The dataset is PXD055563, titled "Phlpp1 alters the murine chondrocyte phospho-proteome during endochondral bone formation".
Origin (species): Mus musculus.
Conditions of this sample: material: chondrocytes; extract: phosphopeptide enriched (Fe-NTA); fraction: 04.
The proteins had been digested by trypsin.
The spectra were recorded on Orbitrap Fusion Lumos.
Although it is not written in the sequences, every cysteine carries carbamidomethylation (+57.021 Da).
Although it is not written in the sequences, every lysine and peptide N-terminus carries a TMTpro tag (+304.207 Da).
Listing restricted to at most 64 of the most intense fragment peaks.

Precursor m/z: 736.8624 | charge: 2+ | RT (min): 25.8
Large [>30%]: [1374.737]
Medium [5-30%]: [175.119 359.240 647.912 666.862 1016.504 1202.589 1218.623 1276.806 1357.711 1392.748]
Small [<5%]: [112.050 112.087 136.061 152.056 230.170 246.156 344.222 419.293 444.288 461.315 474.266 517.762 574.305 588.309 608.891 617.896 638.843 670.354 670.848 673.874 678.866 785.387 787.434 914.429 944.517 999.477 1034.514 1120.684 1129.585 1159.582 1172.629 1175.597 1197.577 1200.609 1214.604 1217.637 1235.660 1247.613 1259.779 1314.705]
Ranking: {"REQS(+79.97)NDIAR": "99%"}
Mods: phosphorylation on S4 | Molecular formula: C50[13C]7H99N18[15N]2O23P | Precursor mass error: -0.2 ppm | Explained intensity: 17% | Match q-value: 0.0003 | Protein: Chromobox protein homolog 5 (Cbx5, Q61686) | Organism: Mus musculus | Residues whose order the peaks leave open: E2-S4
Ion assignments:
- 112.09: imm(R-NH3)
- 175.12: y1
- 246.16: y2
- 359.24: y3
- 461.32: b1
- 474.27: y4
- 588.31: y5
- 785.39: y7-H3PO4
- 787.43: b4-H3PO4
- 914.43: y8-H3PO4
- 1016.50: b6-H3PO4
- 1129.59: b7-H3PO4